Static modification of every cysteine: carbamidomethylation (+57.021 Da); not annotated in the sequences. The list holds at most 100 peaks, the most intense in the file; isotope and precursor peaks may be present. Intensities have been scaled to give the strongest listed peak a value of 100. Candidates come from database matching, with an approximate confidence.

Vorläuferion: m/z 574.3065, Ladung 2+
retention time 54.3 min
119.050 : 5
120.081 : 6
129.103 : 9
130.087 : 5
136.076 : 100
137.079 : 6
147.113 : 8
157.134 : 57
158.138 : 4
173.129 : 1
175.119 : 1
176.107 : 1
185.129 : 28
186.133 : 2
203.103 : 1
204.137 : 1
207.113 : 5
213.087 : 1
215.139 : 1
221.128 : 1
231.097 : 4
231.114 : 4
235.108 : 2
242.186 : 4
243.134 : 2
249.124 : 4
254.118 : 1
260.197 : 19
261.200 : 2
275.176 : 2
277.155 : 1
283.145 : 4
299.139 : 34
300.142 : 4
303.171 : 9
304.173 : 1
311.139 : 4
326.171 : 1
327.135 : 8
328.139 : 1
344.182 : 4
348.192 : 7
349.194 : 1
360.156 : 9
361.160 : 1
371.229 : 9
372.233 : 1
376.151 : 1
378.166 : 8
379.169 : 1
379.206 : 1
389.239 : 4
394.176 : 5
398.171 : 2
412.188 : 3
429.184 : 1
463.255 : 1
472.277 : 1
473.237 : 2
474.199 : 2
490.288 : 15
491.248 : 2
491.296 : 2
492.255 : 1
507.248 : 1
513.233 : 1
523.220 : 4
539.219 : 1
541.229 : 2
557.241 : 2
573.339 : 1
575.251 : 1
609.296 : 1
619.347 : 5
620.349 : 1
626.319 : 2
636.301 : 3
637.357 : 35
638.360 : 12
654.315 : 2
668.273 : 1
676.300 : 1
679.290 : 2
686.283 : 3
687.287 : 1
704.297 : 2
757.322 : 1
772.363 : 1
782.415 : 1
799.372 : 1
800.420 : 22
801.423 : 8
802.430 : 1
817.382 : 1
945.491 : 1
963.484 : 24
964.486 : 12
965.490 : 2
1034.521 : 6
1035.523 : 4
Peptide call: LAYYFTELK [0.99]
Molecular formula: C57H82N10O15; Theoretical neutral mass: 1146.5961 Da; Matched intensity: 90%; Taxon: Homo sapiens
Marked peaks: 120.081 [imm. F]; 129.103 [y1-H2O]; 130.087 [y1-NH3]; 136.076 [imm. Y]; 137.079 [imm. Y iso1]; 147.113 [y1]; 157.134 [a2]; 158.138 [a2 iso1]; 185.129 [b2]; 186.133 [b2 iso1]; 203.103 [internal-TE-CO]; 207.113 [internal-AY-CO]; 213.087 [internal-TE-H2O]; 215.139 [internal-EL-CO]; 221.128 [internal-FT-CO]; 231.097 [internal-TE]; 231.114 [internal-FT-H2O]; 235.108 [internal-AY]; 242.186 [y2-H2O]; 243.134 [internal-EL]; 249.124 [internal-FT]; 260.197 [y2]; 261.200 [y2 iso1]; 283.145 [internal-YF-CO]; 299.139 [internal-YY-CO]; 300.142 [internal-YY-CO iso1]; 311.139 [internal-YF]; 326.171 [internal-TEL-H2O]; 327.135 [internal-YY]; 328.139 [internal-YY iso1]; 344.182 [internal-TEL]; 348.192 [b3]; 349.194 [b3 iso1]; 360.156 [internal-FTE-H2O]; 361.160 [internal-FTE-H2O iso1]; 371.229 [y3-H2O]; 372.233 [y3-H2O iso1]; 378.166 [internal-FTE]; 379.169 [internal-FTE iso1]; 389.239 [y3]; 394.176 [internal-YFT-H2O]; 398.171 [internal-AYY]; 412.188 [internal-YFT]; 472.277 [y4-H2O]; 473.237 [y7-H2O²⁺]; 490.288 [y4]; 491.248 [internal-FTEL]; 491.296 [y4 iso1]; 492.255 [internal-FTEL iso1]; 541.229 [internal-YFTE]; 575.251 [internal-YYFT]; 619.347 [y5-H2O]; 620.349 [y5-H2O iso1]; 637.357 [y5]; 638.360 [y5 iso1]; 782.415 [y6-H2O]; 800.420 [y6]; 801.423 [y6 iso1]; 802.430 [y6 iso2]; 963.484 [y7]; 964.486 [y7 iso1]; 965.490 [y7 iso2]; 1034.521 [y8]; 1035.523 [y8 iso1]

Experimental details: Sampled organism(s): Homo sapiens. Fragmentation by HCD.